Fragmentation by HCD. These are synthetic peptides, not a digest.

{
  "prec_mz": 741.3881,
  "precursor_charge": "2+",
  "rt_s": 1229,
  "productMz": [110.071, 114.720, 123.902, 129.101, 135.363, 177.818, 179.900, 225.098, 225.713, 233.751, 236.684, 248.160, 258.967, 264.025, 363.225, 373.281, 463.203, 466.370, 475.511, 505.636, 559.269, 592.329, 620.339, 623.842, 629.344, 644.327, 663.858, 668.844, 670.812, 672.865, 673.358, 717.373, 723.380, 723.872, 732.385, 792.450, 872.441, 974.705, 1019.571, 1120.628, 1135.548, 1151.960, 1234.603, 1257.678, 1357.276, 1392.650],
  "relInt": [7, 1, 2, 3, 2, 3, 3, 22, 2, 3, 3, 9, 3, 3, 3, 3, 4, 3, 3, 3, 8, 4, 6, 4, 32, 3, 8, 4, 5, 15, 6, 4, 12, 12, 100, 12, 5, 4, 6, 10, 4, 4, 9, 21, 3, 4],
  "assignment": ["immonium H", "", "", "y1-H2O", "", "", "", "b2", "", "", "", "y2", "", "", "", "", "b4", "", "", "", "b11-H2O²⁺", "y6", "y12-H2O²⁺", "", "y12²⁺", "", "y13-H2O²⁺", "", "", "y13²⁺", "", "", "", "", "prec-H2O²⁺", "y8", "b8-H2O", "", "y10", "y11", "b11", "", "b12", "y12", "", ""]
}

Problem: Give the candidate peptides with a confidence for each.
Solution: HSHTNLSISTGVTK (almost certain)